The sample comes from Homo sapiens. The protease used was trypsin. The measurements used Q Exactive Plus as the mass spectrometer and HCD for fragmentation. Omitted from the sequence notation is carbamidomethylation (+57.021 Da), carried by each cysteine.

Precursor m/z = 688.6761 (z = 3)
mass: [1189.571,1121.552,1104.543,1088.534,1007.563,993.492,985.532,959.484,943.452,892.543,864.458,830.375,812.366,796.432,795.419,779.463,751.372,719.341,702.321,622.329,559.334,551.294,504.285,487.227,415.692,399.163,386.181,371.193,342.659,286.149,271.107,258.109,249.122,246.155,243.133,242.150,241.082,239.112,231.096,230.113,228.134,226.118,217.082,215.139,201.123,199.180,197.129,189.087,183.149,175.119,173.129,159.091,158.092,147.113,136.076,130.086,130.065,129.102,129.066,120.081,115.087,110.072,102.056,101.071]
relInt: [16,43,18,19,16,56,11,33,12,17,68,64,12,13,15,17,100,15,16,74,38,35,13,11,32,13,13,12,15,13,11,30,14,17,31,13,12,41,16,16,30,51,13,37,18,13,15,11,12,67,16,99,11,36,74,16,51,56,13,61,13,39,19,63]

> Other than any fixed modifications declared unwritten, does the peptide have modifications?
No modification to report.

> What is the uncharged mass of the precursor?
2063.006 Da, from (m/z − 1.00728) × 3.

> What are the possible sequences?
THFTSQQLQELEATFQR
Certainty: 99%

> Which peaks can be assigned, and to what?
175.119 (y1) | 551.294 (y4) | 622.329 (y5) | 751.372 (y6) | 864.458 (y7) | 993.492 (y8) | 1121.552 (y9) | 239.112 (b2) | 386.181 (b3) | 487.227 (b4) | 702.321 (b6) | 830.375 (b7) | 415.692 (b7^2) | 943.452 (b8) | 158.092 (y1-17) | 286.149 (y2-17) | 1104.543 (y9-17) | 342.659 (b6-18^2) | 812.366 (b7-18) | 189.087 (internal TS) | 215.139 (internal EL-28) | 230.113 (internal QE-28) | 242.150 (internal QL) | 243.133 (internal EL) | 249.122 (internal FT) | 258.109 (internal QE) | 371.193 (internal LQE) | 101.071 (Q immonium) | 102.056 (E immonium) | 110.072 (H immonium) | 120.081 (F immonium)

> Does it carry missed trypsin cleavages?
No missed cleavages.

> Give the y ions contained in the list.
y1, y4, y5, y6, y7, y8 and y9.

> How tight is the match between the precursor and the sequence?
Taking 688.6763 as the calculated m/z, the error equals -0.4 ppm.